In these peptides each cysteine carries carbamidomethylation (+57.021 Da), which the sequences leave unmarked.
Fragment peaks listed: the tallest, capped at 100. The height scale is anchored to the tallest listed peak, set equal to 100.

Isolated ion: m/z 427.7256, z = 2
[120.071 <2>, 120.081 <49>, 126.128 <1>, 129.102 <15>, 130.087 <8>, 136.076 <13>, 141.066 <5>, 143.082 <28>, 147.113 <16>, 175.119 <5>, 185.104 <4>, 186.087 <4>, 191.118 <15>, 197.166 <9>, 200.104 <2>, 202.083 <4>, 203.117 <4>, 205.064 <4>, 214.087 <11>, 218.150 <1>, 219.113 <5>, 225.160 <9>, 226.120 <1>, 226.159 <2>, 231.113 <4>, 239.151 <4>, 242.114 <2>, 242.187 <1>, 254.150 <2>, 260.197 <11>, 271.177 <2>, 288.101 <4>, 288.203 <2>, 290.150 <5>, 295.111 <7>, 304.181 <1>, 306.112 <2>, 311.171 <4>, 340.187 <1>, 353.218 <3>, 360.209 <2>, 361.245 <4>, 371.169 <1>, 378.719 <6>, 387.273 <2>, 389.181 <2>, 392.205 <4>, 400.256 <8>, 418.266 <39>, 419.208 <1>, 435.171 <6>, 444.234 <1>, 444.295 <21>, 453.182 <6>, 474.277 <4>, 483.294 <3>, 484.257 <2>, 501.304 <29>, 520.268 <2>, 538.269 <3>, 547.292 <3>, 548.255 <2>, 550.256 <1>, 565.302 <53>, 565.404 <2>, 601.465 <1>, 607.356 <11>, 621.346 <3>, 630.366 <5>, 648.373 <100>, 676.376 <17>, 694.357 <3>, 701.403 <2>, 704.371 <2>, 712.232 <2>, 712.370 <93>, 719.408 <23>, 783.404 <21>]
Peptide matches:
1. AAFM(+15.99)GTLK (99%)
PTMs: oxidation on M4 | Chemical formula: C38H63N9O11S | Monoisotopic mass: 853.4368 Da | Mass error: -0.1 ppm | Explained intensity: 73% | Bonds covered: 7 of 7 | Order taken from the database: none
Assignments:
m/z 120.081: Imm-F
m/z 129.102: y1-H2O
m/z 130.087: y1-NH3
m/z 143.082: b2
m/z 147.113: y1
m/z 191.118: internal AF-CO
m/z 205.064: internal M(+15.99)G
m/z 219.113: internal AF
m/z 242.187: y2-H2O
m/z 260.197: y2
m/z 288.101: internal M(+15.99)GT-H2O
m/z 290.150: b3
m/z 295.111: internal FM(+15.99)
m/z 306.112: internal M(+15.99)GT
m/z 360.209: y7-CH4SO++
m/z 361.245: y3
m/z 392.205: y7++
m/z 400.256: y4-H2O
m/z 418.266: y4
m/z 453.182: internal FM(+15.99)GT
m/z 501.304: y5-CH4SO
m/z 547.292: y5-H2O
m/z 565.302: y5
m/z 648.373: y6-CH4SO
m/z 694.357: y6-H2O
m/z 712.370: y6
m/z 719.408: y7-CH4SO
m/z 783.404: y7

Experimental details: Species listed for the study: Spodoptera frugiperda and Trichoplusia ni. Experimental condition: strain: High Five; material: cells; extract: tryptic peptides, high pH reversed-phase prefractionated; method: MaxQuant Andromeda peak list, HCD FTMS. Digestion enzyme: trypsin. Fragment m/z values are singly charged equivalents where a charge could be assigned, and as recorded otherwise.